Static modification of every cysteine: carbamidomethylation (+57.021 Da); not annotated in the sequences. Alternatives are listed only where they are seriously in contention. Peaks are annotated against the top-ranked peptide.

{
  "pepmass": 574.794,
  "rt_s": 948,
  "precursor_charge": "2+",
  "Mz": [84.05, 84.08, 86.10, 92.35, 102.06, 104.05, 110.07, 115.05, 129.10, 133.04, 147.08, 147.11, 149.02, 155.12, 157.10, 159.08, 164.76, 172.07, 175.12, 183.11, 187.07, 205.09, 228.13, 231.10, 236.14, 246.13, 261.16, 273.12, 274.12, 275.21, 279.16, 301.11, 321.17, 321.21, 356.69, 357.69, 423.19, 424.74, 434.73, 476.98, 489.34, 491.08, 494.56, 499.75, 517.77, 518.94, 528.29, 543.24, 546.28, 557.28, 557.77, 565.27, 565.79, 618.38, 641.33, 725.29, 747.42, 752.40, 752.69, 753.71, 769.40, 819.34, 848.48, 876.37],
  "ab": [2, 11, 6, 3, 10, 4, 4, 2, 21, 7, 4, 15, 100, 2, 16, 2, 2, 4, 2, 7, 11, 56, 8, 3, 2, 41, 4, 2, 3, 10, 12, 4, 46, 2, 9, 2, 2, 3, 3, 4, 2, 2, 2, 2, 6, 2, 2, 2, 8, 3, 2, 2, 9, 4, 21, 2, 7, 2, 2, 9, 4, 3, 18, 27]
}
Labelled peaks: 147.11 [y1], 275.21 [y2], 489.34 [y4], 618.38 [y5], 747.42 [y6], 848.48 [y7], 424.74 [y7 2+], 517.77 [y9 2+], 546.28 [y10 2+], 115.05 [b2], 172.07 [b3], 301.11 [b4], 129.10 [y1-H2O], 273.12 [a4], 565.79 [p-H2O 2+], 84.05 [immonium E-H2O], 84.08 [immonium K-NH3], 86.10 [immonium L/I], 102.06 [immonium E]
Best match: GGGETEETLKK (99%)
Modified residues: none
Matched intensity: 25%
Bond coverage: 9 of 10
Species: Homo sapiens
Observed mass: 1147.573 Da
Order taken from the database: T8-L9

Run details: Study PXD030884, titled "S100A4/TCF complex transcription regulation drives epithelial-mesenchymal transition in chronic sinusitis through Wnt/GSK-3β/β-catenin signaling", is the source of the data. The analysed material came from Homo sapiens. Tissue proteins digested in solution with trypsin after DTT reduction and iodoacetamide alkylation, C18 cleanup; EASY-nLC 1000 C18 nanoLC, 90 min gradient, Q Exactive Plus Orbitrap, data-dependent top-10 HCD, label-free MaxQuant quantification. Recorded for this sample: material: nasal mucosa tissue; clinical group: chronic rhinosinusitis. Digestion: trypsin. Tandem mass spectra were obtained by HCD.